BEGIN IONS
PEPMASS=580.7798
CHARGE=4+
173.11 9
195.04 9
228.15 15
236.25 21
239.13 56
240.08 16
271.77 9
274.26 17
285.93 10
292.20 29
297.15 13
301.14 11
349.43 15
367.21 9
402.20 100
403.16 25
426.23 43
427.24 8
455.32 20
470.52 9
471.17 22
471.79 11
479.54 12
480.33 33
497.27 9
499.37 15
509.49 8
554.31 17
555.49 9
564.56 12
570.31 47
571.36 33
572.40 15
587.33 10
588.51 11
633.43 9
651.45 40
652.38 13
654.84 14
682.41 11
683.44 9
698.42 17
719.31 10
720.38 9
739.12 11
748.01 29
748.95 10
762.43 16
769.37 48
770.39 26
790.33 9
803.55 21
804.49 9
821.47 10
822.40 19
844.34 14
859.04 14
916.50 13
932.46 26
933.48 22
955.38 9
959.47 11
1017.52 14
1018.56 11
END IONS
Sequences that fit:
#1 THYPAQQGEYQTHQPVYHK[+8.0142] | 0.99
Modified residues: a heavy SILAC label on K19
Chemical formula: C98[13C]6H146N28[15N]2O31
Calculated mass: 2319.0912 Da
Precursor mass error: -0.5 ppm
Share of listed intensity explained: 45%
Taxon: Homo sapiens
Precursor neutral mass: 2319.090 Da
Stretches of unproven order: T1-H2, P4-A5, H13-Q14, H18-K19
Fragment assignments:
  228.15 y3++
  239.13 b2
  292.20 y2
  402.20 b3
  403.16 b3 M+1
  455.32 y3
  480.33 y11+++
  509.49 y8++
  554.31 y4
  570.31 b5
  588.51 b10++
  633.43 y5-H2O
  651.45 y5
  654.84 y10++
  698.42 b6
  719.31 y11++
  748.01 y12++
  762.43 y6-NH3 or b13-H2O++
  916.50 y7
  1017.52 y8
  1018.56 y8 M+1

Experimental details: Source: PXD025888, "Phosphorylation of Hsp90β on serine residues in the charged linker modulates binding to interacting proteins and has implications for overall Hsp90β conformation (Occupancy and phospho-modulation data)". The origin of the sample is Homo sapiens. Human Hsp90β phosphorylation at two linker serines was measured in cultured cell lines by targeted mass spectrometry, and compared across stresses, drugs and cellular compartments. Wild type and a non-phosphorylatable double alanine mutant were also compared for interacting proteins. The spectra were recorded on Orbitrap Fusion. The fragment scans are low resolution (about ±0.5 m/z).